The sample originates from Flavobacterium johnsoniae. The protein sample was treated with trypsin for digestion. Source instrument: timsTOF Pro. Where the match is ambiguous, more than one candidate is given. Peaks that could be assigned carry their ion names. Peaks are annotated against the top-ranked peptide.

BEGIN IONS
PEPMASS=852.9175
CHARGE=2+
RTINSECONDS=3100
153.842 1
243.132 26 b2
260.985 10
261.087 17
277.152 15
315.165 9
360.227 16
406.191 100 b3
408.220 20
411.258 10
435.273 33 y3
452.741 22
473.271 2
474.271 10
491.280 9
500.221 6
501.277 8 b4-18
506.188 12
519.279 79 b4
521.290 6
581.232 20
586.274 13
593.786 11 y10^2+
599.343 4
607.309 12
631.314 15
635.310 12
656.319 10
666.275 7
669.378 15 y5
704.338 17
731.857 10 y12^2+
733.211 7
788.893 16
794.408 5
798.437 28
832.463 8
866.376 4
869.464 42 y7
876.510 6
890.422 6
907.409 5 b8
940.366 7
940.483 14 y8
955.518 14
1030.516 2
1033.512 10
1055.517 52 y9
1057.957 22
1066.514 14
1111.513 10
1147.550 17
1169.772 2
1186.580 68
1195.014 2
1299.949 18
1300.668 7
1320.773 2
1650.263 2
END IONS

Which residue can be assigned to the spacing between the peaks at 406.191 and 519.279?
A difference of 113.088 is observed; it matches leucine or isoleucine (L/I), residue mass 113.084.

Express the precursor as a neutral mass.
1703.820 Da, the result of (m/z minus 1.00728) times 2.

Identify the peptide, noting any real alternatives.
EIYLMN(+0.98)AAEAYFLR
How sure: very high, 99%

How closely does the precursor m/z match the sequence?
Error -1.4 ppm vs. calculated m/z 852.9187.

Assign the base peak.
m/z 406.191 is b3: the first 3 residues (EIY), charge 1+.

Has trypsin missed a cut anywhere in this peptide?
Count: 0.